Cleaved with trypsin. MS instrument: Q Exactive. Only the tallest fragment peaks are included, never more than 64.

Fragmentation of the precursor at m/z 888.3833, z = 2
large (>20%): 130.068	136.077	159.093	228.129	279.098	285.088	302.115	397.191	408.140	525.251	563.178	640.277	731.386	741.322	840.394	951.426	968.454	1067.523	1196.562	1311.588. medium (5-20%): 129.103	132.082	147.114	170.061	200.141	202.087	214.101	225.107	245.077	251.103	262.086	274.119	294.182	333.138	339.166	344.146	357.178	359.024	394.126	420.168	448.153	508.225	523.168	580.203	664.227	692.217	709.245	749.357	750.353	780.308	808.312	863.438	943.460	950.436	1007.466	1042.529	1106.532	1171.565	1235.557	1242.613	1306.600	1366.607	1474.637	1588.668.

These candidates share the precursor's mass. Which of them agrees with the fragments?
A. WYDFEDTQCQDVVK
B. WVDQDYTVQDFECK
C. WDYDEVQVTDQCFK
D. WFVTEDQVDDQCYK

C, peptide WDYDEVQVTDQCFK.

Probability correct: 99%
Fragment ions:
147.11 y1 +K
294.18 y2 +F
397.19 y3 +C
525.25 y4 +Q
640.28 y5 +D
741.32 y6 +T
840.39 y7 +V
968.45 y8 +Q
1067.52 y9 +V
1196.56 y10 +E
1311.59 y11 +D
1474.64 y12 +Y
302.12 b2 +WD
580.20 b4 +YD
709.25 b5 +E
808.31 b6 +V
129.10 y1-H2O
508.23 y4-NH3
950.44 y8-H2O
951.43 y8-NH3
274.12 a2
245.08 internal DE
251.10 internal DY-CO
279.10 internal DY
344.15 internal DEV
394.13 internal DYD
408.14 internal YDE
448.15 internal TDQC
523.17 internal DYDE
136.08 immonium Y
159.09 immonium W
Another precursor seems to contribute: EINLAEVEM(+15.99)PGLMSAR/2 at m/z 888.44, with b3 357.18, y7 731.39, y9 1007.47, y10 1106.53